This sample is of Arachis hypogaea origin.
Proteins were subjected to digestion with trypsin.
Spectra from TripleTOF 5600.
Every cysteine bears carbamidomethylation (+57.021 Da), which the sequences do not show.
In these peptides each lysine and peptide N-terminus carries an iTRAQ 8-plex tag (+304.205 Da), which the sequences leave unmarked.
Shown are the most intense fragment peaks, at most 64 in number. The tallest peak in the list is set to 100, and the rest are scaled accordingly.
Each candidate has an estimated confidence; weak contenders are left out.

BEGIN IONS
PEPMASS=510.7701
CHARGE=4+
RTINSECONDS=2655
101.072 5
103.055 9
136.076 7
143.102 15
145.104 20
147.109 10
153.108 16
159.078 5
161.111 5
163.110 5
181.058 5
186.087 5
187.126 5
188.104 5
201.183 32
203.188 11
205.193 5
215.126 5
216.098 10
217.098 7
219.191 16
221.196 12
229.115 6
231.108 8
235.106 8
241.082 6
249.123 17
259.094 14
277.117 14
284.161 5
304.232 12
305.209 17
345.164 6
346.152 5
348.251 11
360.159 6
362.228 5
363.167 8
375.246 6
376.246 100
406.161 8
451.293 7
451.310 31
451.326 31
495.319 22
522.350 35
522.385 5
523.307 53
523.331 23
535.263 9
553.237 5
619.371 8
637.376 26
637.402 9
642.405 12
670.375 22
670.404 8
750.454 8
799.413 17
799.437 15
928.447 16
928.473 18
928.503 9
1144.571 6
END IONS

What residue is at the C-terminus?
The residue is lysine (K).

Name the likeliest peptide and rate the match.
AFFEEFSQLDAK
Probability: 99%

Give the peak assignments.
376.246: b1
523.307: b2
522.350: y2
451.326: y1
637.376: y3
495.319: a2
670.375: b3
928.473: b5
305.209: whole tag
799.437: b4
348.251: a1
619.371: y3-H2O
750.454: y4
1144.571: b7-H2O

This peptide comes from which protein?
Aspartyl aminopeptidase (Ahy_B01g054211, A0A445ATI1), residues 468 to 479; it is shared, with other genes numbering 1.